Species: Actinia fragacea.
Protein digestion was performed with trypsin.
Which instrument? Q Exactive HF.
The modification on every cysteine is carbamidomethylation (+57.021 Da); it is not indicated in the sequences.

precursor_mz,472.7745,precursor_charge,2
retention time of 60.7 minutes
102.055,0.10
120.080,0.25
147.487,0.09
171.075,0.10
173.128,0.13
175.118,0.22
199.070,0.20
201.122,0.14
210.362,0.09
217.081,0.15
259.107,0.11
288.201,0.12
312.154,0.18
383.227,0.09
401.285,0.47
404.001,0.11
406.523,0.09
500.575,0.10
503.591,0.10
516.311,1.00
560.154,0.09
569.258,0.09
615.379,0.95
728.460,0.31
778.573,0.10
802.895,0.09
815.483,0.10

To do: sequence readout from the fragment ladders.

With m/z 472.7745 and charge 2+, the precursor has a neutral mass of 943.534 Da.

Series: y; read from: C-terminus; start: water plus a proton (19.018):
y1 175.118: +156.100 = R
y2 288.201: +113.083 = L/I
y3 401.285: +113.084 = L/I
y4 516.311: +115.026 = D
y5 615.379: +99.068 = V
y6 728.460: +113.081 = L/I
Step from the last y ion to MH+: 216.08 = possibly D + T, or E + S (order not shown)

Sequence with mass gaps: [gap 216.08]LVDLLR. Leu and Ile weigh the same, so both are written L.

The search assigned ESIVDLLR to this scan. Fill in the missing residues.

216.08 Da is ES, whose residues add up to 216.075.
Whole peptide: calculated 943.534 Da, measured 943.534.

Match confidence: near certain, 99%
Marked peaks: 175.118 [y1] | 288.201 [y2] | 401.285 [y3] | 516.311 [y4] | 615.379 [y5] | 728.460 [y6] | 217.081 [b2] | 199.070 [b2-18] | 312.154 [b3-18] | 102.055 [a1] | 173.128 [int(SI-28)] | 201.122 [int(SI)]